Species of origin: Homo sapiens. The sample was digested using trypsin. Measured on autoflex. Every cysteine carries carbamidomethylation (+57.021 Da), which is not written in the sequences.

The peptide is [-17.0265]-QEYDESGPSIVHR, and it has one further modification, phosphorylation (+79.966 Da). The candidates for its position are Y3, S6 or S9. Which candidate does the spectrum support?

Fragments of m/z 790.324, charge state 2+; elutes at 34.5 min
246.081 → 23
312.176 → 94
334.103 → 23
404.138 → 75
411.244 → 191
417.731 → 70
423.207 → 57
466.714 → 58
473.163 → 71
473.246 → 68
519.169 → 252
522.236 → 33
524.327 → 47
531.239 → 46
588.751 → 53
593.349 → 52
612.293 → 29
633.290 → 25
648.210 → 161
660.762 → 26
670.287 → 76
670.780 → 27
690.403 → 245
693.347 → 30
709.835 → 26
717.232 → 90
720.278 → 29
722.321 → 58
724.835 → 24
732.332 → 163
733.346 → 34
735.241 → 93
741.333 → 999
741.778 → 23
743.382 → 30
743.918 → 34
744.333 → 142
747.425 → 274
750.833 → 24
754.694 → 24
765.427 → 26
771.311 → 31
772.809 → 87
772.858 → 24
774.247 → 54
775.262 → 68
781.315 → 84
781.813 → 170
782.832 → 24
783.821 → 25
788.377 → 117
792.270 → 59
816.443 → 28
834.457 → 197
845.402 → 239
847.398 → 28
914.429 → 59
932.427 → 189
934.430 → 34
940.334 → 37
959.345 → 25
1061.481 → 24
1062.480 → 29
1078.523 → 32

A modification at S9 accounts for b6+ at 735.241, y6+ at 788.377 and y7+ at 845.402, whereas one at S6 does not. b4+ at 519.169, y7+ at 845.402 and y8+ at 932.427 will fit S9 but will not fit Y3. The answer is S9, corresponding to [-17.0265]-QEYDESGPS[+79.9663]IVHR.

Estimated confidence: 99%
Matched peaks:
312.18,y2+
404.14,b3+
411.24,y3+
417.73,y8-H3PO4++
423.21,y7++
466.71,y8++
519.17,b4+
522.24,y9-H2O++
524.33,y4+
531.24,y9++
588.75,y10++
593.35,y5-H3PO4+
648.21,b5+
670.29,y11++
690.40,y6-H3PO4+
717.23,b6-H2O+
735.24,b6+
741.33,precursor-H3PO4++
747.43,y7-H3PO4+
774.25,b7-H2O+
781.32,precursor-H2O++
781.81,precursor-NH3++
788.38,y6+
792.27,b7+
834.46,y8-H3PO4+
845.40,y7+
932.43,y8+
1078.52,y10-H3PO4+